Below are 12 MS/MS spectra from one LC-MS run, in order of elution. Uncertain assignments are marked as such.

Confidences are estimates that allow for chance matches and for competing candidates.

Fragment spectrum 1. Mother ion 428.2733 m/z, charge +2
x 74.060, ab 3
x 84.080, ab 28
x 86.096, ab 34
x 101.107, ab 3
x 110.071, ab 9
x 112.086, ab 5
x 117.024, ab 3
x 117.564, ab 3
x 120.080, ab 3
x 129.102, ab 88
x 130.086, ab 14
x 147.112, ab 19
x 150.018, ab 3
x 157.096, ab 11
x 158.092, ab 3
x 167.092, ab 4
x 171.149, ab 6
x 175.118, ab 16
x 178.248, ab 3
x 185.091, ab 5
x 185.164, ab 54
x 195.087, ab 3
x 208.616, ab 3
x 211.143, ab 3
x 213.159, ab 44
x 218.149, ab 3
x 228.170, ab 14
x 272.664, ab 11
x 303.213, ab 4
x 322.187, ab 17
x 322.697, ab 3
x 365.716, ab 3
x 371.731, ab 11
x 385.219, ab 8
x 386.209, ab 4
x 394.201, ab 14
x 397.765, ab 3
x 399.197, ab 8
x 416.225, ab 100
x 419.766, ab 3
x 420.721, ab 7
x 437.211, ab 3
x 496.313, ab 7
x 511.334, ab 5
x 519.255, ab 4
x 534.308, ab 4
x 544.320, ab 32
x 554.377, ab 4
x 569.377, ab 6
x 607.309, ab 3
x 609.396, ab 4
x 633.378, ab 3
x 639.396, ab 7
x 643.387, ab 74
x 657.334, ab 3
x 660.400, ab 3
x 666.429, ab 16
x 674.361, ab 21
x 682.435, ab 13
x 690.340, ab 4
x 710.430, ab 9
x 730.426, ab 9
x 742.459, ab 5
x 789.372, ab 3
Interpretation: LVVKPSGR (85%); else another sequence or form (15%)
Chemical formula: C38H70N12O10; Stretches of unproven order: P5-G7
Peak assignments:
m/z 84.080: immonium K-NH3
m/z 86.096: immonium L/I
m/z 101.107: immonium K
m/z 112.086: immonium R-NH3
m/z 157.096: PS-CO internal
m/z 158.092: y1-NH3
m/z 175.118: y1
m/z 185.091: PS internal
m/z 185.164: a2
m/z 208.616: y4²⁺
m/z 213.159: b2
m/z 228.170: VK internal
m/z 272.664: y5²⁺
m/z 371.731: y7²⁺
m/z 399.197: y4-NH3
m/z 416.225: y4
m/z 544.320: y5
m/z 643.387: y6
m/z 742.459: y7

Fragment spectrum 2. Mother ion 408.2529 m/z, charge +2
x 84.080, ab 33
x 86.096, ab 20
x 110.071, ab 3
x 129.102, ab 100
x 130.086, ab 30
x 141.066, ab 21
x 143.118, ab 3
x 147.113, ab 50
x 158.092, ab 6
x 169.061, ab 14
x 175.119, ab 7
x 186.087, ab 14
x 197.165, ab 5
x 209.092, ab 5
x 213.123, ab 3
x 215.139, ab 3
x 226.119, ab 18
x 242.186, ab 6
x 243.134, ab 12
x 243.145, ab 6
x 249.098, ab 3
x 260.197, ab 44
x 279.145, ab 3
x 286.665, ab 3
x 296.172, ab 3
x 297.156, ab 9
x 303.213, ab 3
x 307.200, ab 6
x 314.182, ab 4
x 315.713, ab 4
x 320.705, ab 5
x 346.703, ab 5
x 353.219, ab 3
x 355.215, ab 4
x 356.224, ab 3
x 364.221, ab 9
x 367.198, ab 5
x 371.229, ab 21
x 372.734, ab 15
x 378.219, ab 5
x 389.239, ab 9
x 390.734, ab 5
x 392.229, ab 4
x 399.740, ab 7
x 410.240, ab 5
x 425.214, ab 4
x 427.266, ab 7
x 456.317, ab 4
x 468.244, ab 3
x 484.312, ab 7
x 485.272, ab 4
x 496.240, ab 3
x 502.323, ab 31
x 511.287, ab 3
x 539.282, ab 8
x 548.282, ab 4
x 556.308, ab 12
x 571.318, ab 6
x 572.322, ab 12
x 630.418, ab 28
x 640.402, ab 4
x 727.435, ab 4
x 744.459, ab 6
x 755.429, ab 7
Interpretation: QVAKELK (55%); else ANELKIK (10%); else KINEALK (5%); else another sequence or form (30%)
More than one sequence is compatible with the scan.
Peak assignments, assuming the first:
m/z 84.080: immonium K-NH3
m/z 86.096: immonium L/I
m/z 129.102: y1-H2O
m/z 130.086: y1-NH3
m/z 147.113: y1
m/z 242.186: y2-H2O
m/z 260.197: y2
m/z 371.229: y3-H2O
m/z 389.239: y3
m/z 399.740: precursor-NH3²⁺
m/z 410.240: b4-NH3
m/z 427.266: b4
m/z 539.282: b5-NH3
m/z 556.308: b5

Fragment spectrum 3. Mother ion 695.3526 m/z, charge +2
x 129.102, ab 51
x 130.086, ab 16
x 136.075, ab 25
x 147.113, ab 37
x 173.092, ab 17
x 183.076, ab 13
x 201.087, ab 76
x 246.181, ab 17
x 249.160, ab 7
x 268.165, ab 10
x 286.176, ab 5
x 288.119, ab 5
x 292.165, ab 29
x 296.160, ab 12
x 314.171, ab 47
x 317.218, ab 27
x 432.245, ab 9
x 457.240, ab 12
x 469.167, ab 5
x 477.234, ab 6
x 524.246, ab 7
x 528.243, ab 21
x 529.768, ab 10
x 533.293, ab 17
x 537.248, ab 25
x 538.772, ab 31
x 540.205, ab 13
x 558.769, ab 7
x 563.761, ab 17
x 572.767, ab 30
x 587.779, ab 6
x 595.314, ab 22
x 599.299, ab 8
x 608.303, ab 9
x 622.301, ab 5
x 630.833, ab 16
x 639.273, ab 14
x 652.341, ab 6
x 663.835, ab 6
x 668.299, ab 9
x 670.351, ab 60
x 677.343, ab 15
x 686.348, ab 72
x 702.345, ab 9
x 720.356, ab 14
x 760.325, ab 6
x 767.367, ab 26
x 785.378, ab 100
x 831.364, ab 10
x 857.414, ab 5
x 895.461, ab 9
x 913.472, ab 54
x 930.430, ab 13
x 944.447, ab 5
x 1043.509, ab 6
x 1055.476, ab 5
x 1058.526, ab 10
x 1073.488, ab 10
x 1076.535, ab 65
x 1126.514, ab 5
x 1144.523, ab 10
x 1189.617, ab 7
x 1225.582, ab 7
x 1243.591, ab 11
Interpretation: LVGWANTDTGEVK (60%); else another sequence or form (40%)
Peak assignments:
m/z 129.102: y1-H2O
m/z 130.086: y1-NH3
m/z 147.113: y1
m/z 246.181: y2
m/z 432.245: y4
m/z 533.293: y5
m/z 686.348: precursor-H2O²⁺
m/z 857.414: b8
m/z 1126.514: b11-H2O
m/z 1144.523: b11
m/z 1225.582: b12-H2O
m/z 1243.591: b12

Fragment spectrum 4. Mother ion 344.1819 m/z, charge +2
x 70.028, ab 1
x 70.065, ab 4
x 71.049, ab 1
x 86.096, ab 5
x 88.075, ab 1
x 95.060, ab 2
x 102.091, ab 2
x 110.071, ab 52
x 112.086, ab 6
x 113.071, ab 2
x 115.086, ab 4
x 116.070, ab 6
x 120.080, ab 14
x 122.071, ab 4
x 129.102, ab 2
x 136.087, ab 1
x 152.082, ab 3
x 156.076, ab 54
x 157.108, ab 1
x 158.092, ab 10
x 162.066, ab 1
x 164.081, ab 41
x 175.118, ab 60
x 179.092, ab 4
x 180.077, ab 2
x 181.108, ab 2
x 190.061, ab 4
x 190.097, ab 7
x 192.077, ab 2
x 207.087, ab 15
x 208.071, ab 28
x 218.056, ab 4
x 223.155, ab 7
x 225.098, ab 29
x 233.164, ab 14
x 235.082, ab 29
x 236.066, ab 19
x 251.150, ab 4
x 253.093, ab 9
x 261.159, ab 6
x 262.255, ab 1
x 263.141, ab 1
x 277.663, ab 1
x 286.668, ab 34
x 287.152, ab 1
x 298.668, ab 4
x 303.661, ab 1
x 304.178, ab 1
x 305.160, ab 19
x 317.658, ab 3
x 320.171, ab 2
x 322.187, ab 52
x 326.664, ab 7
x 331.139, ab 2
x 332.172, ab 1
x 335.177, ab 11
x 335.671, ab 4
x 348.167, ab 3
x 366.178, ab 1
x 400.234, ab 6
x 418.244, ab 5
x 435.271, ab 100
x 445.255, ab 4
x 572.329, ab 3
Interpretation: not identified

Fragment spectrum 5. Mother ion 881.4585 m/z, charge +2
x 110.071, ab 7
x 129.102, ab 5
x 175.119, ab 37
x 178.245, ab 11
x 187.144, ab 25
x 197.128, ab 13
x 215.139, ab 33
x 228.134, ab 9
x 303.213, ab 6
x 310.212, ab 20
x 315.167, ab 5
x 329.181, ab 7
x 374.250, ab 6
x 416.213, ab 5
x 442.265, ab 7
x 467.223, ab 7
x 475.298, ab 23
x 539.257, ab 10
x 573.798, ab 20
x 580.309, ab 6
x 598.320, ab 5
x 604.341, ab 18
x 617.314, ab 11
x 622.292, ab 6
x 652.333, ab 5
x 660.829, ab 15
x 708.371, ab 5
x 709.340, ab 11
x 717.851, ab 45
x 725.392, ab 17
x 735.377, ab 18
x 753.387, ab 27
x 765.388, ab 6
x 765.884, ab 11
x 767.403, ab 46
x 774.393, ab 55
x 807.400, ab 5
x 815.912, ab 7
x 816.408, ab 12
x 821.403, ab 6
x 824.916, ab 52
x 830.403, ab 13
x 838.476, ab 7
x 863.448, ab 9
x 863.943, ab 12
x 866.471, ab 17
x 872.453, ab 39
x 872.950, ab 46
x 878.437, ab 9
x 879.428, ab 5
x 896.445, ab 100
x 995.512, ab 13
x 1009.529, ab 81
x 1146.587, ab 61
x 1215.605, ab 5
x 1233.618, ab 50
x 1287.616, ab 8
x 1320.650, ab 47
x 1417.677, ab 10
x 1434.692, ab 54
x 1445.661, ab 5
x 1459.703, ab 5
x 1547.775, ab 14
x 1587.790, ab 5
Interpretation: no peptide assigned

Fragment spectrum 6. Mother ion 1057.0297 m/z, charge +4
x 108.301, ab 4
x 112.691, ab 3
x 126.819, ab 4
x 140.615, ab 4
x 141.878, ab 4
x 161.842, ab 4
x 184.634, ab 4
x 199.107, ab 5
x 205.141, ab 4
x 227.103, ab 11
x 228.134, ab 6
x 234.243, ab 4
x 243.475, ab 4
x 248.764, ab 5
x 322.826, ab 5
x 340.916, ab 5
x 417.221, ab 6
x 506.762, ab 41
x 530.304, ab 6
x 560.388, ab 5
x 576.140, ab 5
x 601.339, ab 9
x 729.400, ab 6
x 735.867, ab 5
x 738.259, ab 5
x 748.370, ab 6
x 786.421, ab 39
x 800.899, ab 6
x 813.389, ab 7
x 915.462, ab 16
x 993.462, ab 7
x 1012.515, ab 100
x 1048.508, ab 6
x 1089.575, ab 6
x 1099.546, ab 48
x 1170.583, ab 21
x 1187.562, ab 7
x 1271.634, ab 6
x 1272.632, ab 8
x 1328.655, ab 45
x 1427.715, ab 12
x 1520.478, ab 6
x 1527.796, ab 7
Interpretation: unidentified

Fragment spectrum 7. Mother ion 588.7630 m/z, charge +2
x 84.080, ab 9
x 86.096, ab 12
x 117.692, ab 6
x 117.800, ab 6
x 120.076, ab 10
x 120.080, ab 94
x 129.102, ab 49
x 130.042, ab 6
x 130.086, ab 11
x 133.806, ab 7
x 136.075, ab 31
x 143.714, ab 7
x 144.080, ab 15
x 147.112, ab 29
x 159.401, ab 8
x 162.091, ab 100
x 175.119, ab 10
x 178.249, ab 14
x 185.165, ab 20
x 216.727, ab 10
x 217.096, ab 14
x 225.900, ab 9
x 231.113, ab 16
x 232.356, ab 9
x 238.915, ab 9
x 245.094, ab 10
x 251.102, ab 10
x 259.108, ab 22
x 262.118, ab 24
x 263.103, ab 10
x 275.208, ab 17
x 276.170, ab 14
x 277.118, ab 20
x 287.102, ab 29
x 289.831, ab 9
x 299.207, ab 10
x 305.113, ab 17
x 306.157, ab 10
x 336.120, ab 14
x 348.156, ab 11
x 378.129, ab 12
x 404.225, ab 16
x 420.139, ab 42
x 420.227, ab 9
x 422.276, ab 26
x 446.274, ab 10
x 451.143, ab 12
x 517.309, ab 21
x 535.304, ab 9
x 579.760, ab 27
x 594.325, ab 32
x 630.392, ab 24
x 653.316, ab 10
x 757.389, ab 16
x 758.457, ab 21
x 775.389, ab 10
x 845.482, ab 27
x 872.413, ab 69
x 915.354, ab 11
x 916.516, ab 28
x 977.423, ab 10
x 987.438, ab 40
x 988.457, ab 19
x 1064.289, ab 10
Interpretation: no confident match

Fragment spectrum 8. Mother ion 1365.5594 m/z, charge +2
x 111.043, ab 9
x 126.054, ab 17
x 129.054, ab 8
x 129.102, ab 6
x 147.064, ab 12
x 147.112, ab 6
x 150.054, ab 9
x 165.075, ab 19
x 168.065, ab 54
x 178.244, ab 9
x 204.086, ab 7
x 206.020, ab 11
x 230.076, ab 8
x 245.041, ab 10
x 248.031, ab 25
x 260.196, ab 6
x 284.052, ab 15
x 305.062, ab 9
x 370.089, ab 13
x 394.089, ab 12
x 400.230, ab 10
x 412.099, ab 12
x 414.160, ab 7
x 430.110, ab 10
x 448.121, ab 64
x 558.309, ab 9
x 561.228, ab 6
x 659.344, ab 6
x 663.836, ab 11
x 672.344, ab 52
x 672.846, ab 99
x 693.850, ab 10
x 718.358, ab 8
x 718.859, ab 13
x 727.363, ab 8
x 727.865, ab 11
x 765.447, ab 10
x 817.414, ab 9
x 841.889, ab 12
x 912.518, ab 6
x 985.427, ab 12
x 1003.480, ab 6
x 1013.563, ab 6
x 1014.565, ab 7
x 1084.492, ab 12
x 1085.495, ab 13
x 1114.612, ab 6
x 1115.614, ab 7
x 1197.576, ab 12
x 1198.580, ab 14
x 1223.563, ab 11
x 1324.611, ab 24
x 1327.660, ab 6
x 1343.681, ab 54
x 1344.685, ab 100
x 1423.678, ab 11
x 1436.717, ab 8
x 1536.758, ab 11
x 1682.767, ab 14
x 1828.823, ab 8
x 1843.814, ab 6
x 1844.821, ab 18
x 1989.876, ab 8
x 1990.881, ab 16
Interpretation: not identified

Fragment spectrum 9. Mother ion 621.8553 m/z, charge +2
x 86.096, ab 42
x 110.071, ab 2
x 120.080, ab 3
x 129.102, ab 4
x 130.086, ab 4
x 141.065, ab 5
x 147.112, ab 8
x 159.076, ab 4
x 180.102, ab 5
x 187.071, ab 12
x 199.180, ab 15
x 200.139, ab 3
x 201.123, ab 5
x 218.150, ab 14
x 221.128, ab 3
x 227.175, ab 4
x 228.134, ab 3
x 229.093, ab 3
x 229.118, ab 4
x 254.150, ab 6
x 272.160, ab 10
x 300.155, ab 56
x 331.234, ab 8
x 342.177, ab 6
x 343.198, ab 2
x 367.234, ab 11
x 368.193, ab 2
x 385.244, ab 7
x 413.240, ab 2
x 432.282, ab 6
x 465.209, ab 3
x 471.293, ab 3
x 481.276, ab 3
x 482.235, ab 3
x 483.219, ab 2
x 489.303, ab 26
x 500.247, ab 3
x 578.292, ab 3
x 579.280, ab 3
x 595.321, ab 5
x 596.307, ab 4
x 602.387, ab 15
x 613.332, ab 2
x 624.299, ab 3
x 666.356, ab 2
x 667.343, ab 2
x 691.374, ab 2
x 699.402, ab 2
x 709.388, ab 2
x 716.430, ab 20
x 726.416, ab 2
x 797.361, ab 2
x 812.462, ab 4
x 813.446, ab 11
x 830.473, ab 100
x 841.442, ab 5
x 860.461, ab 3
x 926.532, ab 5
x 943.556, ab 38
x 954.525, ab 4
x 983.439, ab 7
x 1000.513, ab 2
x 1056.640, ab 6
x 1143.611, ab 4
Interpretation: no peptide assigned

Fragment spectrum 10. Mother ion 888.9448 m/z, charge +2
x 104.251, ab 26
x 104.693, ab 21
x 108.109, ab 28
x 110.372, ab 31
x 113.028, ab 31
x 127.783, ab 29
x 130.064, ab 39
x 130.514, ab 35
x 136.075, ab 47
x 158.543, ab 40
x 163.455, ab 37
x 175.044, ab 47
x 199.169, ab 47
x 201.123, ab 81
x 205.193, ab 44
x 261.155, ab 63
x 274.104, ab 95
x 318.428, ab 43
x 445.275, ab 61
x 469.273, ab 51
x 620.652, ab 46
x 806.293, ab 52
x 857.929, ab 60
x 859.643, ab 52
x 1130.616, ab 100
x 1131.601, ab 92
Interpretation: no peptide assigned

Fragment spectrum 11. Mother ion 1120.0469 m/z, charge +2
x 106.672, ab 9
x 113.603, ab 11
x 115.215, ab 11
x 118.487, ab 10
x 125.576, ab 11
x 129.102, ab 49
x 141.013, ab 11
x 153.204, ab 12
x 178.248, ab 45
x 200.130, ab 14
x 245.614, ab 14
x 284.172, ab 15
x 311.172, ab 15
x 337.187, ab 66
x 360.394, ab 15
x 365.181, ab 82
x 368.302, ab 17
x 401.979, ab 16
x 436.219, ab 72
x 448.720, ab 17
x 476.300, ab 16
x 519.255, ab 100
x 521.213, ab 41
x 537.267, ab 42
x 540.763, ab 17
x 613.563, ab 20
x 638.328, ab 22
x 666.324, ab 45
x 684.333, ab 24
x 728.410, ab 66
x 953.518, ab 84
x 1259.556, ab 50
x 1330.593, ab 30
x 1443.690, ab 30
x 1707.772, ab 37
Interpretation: no peptide assigned

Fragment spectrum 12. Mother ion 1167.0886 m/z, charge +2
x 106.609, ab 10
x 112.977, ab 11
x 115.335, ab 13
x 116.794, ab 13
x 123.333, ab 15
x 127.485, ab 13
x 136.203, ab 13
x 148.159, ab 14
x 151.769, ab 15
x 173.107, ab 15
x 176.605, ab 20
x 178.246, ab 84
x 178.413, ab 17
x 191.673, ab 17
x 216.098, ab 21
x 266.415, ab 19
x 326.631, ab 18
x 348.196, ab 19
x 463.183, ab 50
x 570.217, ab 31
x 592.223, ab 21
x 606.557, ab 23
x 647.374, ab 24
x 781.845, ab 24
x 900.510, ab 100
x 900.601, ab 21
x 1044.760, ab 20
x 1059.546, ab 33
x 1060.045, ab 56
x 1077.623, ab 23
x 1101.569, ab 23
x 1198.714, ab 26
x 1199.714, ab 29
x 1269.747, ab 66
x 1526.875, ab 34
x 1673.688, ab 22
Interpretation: no confident match

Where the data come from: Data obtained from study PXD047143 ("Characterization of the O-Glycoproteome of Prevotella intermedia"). Sample source (organism): Prevotella intermedia ATCC 25611 = DSM 20706. The sample: strain: ATCC 25611. Protein cleavage by trypsin. For these measurements the instrument was Orbitrap Fusion Lumos.